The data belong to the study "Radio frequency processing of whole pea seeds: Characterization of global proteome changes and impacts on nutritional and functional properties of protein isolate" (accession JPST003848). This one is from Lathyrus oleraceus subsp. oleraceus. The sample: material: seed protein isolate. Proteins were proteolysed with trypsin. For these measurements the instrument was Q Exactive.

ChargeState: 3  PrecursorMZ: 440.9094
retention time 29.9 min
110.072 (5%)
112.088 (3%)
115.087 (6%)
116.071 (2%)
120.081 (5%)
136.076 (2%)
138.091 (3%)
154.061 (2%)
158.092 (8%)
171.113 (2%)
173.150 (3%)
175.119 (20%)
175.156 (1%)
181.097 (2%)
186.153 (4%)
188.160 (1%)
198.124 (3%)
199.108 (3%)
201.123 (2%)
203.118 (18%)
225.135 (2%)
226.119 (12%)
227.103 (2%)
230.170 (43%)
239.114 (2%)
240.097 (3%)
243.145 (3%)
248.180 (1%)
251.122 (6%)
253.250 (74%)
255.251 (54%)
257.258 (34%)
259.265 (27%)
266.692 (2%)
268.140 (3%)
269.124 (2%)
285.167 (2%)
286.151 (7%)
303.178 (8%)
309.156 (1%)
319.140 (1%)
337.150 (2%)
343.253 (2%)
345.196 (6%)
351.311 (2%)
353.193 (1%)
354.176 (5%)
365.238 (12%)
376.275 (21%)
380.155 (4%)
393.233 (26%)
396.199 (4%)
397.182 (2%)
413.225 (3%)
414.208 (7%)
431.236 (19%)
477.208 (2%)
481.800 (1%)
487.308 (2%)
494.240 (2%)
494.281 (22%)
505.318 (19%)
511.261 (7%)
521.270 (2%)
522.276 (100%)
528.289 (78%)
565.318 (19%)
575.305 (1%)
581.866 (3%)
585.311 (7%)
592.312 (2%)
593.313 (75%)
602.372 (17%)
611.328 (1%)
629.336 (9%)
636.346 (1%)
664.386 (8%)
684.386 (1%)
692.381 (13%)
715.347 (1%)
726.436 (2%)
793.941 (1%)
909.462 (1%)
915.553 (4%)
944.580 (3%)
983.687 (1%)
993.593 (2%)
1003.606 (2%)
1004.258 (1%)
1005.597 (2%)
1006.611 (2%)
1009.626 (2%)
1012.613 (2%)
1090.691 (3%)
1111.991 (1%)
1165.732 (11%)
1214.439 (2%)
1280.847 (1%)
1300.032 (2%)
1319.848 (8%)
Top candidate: [TMT6plex]-YEAVTPQQR
Confidence in the match: very strong
Formula: C55[13C]4H94N15[15N]O18
Calculated mass: 1319.7037 Da
Precursor mass error: +2.1 ppm
Matched intensity: 55%
Bonds covered: 8 of 8
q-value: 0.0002
From protein: Oleosin (KIW84_035287, A0A9D4Y0S6)
Organism: Pisum sativum
Precursor neutral mass: 1319.706 Da
Order not shown by the fragments: none
Interpreted peaks: y1 175.119, y2 303.178, y3 431.236, y4 528.289, y5 629.336, b1 393.233, b2 522.276, b3 593.313, b4 692.381, y1-NH3 158.092, y2-H2O 285.167, y2-NH3 286.151, y3-H2O 413.225, y3-NH3 414.208, y4-NH3 511.261, y5-H2O 611.328, b3-H2O 575.305, a1 365.238, a2 494.281, a3 565.318, a4 664.386, internal-AV 171.113, internal-TP-H2O 181.097, internal-PQ-CO 198.124, internal-TP 199.108, internal-VT 201.123, internal-PQ 226.119, internal-PQQ 354.176, imm(R-NH3) 112.088, imm(Y) 136.076, whole tag 230.170